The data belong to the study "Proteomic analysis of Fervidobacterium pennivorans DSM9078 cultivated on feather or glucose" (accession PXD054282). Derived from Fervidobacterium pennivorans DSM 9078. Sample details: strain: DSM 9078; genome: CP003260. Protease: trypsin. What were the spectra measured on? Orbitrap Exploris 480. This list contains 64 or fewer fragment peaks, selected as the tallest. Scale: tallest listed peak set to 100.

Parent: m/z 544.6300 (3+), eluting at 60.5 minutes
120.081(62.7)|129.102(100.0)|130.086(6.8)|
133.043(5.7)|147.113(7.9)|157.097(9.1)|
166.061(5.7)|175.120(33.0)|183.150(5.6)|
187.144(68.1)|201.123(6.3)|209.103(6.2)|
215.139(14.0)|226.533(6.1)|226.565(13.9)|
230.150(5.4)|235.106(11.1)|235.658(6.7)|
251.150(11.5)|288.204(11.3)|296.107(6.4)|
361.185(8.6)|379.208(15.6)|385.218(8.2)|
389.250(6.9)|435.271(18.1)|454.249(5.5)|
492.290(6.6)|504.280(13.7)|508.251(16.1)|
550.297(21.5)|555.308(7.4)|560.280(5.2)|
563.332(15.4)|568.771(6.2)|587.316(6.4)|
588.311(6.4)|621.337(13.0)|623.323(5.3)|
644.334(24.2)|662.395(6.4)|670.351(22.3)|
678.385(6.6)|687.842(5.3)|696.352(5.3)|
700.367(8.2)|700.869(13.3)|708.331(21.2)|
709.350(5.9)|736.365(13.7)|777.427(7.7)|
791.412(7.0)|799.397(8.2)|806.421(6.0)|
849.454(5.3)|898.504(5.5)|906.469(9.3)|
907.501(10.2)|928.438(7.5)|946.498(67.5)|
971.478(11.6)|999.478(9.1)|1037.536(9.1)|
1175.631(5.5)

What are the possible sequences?
TLQNTKPIDIFADR (0.99)

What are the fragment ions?
175.12 = y1+, 361.19 = y3+, 508.25 = y4+, 621.34 = y5+, 736.37 = y6+, 849.45 = y7+, 946.50 = y8+, 1175.63 = y10+, 215.14 = b2+, 700.37 = y12-H2O++, 700.87 = y12-NH3++, 187.14 = a2+, 120.08 = immonium F
Further peaks fit a co-eluting peptide: IHQLAVDFGM[Oxidation]DTLR/3 at m/z 544.61, with 251.15 = b2+, 288.20 = y2+, 379.21 = b3+, 389.25 = y3+, 492.29 = b4+, 504.28 = y4+, 563.33 = b5+, 662.40 = b6+, 777.43 = b7+